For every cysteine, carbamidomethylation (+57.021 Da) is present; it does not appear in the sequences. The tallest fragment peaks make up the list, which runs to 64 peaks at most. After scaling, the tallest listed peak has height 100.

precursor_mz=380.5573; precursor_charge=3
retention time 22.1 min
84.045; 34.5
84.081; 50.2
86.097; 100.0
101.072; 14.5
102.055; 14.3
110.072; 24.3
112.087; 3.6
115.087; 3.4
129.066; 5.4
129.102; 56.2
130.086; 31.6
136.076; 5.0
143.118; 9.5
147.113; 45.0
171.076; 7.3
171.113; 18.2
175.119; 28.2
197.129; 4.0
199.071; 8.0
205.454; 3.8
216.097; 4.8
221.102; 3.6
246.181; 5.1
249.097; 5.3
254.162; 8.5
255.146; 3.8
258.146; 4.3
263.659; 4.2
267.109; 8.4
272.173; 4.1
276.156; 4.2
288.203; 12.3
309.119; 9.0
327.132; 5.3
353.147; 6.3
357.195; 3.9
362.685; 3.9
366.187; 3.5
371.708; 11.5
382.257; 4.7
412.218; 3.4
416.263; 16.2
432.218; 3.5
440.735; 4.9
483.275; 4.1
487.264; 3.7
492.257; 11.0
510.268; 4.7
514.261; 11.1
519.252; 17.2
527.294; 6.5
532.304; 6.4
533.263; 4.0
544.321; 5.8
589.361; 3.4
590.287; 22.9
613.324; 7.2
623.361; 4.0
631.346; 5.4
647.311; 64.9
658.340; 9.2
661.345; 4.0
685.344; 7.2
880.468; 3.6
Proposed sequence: RPKPESQGIK [almost certain, 99%]
Monoisotopic mass: 1138.6459 Da
Precursor error: +3.7 ppm
Share of listed intensity explained: 49%
Source protein: Zinc finger protein 281 (ZNF281, Q9Y2X9)
Location: 223-232
Organism: Homo sapiens
Residues the ladder does not order: R1-P2, S6-Q7
Fragment matches:
| m/z | ion |
|---|---|
| 147.11 | y1 |
| 532.30 | y5 |
| 661.35 | y6 |
| 254.16 | b2 |
| 382.26 | b3 |
| 412.22 | b7^2 |
| 880.47 | b8 |
| 440.74 | b8^2 |
| 129.10 | y1-H2O |
| 130.09 | y1-NH3 |
| 258.15 | y5-NH3^2 |
| 483.28 | y9-H2O^2 |
| 432.22 | b8-NH3^2 |
| 84.05 | imm. E-H2O |
| 84.08 | imm. K-NH3 |
| 86.10 | imm. L/I |
| 101.07 | imm. Q |
| 102.06 | imm. E |
| 112.09 | imm. R-NH3 |

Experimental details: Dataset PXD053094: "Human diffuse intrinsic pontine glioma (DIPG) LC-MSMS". Material from Homo sapiens was analysed. Recorded for this sample: material: anti-Flag immunoprecipitate from whole-cell lysate; extract: Flag affinity pull-down, SDS-PAGE gel bands. Digestion enzyme: trypsin. Acquired on Q Exactive HF with HCD.